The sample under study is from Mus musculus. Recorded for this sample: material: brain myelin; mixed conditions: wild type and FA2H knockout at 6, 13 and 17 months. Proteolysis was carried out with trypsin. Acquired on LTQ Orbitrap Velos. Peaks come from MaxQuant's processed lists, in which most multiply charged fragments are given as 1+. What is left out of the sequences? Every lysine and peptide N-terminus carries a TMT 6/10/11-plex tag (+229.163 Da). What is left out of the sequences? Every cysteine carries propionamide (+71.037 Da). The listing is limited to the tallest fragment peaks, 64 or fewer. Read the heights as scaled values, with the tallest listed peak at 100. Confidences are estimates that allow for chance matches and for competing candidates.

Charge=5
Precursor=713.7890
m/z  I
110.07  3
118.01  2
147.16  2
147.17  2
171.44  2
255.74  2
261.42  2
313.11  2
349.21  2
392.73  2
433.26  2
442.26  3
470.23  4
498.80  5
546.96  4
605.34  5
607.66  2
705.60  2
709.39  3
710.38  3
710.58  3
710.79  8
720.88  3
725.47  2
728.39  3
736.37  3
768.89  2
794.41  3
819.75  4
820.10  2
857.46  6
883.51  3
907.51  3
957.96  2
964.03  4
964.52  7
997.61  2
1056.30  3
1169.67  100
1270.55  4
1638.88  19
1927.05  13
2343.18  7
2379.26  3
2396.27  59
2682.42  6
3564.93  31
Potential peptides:
#1 IPEQSVLLLHACAHNPTGVDPRPEQWK	about even
Fragment annotation:
mz,ion
1169.67,y7
1638.88,y12
546.96,y12^3
2343.18,y18
2682.42,y21
883.51,b6
1927.05,b15
964.03,b15^2
2396.27,b20
2379.26,b20-NH3
710.38,p-NH3^5
3564.93,p
470.23,int(PTGVD)
110.07,H immonium
710.58,p-NH3^5 M+1